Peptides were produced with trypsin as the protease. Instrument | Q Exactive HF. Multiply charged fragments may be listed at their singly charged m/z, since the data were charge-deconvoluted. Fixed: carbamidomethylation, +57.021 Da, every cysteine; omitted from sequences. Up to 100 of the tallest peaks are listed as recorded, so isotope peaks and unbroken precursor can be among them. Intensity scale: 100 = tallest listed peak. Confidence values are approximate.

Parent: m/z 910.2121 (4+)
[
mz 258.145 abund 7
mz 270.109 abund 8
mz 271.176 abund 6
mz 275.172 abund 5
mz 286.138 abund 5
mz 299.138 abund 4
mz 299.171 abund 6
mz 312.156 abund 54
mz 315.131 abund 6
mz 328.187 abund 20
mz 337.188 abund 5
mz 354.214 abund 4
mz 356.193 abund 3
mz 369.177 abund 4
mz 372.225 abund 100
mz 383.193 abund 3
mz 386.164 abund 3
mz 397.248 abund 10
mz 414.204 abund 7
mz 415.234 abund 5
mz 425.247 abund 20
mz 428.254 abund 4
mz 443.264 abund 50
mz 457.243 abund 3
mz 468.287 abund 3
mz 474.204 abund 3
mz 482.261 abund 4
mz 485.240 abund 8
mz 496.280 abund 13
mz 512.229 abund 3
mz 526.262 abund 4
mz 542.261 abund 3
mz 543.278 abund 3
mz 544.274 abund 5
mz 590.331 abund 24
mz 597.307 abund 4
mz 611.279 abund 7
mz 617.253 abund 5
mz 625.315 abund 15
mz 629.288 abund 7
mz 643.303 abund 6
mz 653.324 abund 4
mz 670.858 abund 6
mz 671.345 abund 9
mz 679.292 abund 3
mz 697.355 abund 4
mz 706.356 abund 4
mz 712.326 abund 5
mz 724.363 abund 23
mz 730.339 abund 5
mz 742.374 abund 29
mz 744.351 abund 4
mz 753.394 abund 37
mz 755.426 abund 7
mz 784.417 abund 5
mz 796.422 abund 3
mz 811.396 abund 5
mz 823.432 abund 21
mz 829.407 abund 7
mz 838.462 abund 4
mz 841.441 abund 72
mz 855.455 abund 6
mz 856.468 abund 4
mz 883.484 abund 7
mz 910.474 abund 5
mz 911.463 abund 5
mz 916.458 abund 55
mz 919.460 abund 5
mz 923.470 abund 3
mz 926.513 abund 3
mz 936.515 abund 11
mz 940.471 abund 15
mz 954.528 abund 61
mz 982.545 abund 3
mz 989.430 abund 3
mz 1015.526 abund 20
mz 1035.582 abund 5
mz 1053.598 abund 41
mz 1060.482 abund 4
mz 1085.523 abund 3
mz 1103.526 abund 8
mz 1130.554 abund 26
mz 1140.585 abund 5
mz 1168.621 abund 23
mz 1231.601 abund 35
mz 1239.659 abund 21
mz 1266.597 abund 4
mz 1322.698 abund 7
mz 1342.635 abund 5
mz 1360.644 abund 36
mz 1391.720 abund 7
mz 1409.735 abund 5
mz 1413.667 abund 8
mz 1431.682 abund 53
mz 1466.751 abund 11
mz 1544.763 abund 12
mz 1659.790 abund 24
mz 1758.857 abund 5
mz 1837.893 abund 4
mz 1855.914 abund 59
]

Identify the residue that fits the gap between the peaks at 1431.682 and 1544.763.
The match is leucine or isoleucine (L/I): gap 113.081, residue mass 113.084.

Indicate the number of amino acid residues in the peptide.
A total of 37 residues.

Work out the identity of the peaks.
372.225 y3, 841.441 b10, 954.528 b11, 1855.914 y16, 916.458 y7, 312.156 internal PVD, 1431.682 y12, 443.264 y4, 1053.598 b12, 753.394 y6, 1360.644 y11, 1231.601 y10, 742.374 b9, 1130.554 y9, 1659.790 y14, 590.331 y5, 1168.621 b13, 724.363 b9-H2O, 823.432 b10-H2O, 1239.659 b14, 328.187 internal LVD, 1015.526 y8, 496.280 internal PVDIA, 1544.763 y13, 1466.751 b17-H2O, 936.515 b11-H2O, 1413.667 y12-H2O, 485.240 b6, 414.204 b5, 1322.698 b15-H2O, 629.288 b8, 611.279 b8-H2O, 258.145 y2-NH3, 271.176 a4, 299.171 b4, 315.131 internal AGAD, 919.460 y16-H2O^2+, 275.172 y2, 1035.582 b12-H2O, 1409.735 b16-H2O, 286.138 internal VDA, 1758.857 y15, 1837.893 y16-H2O, 354.214 y3-H2O, 457.243 a6, 542.261 b7, 474.204 internal YYF

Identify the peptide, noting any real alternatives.
VAGADAGSLVLVDATSGAGGLPVDIAETDVYYFAPQK
Confidence in the match: almost certain, 99%

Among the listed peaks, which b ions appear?
b4, b5, b6, b7, b8, b9, b10, b11, b12, b13 and b14.

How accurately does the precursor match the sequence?
Referenced to the computed m/z of 910.2123, the error is -0.2 ppm.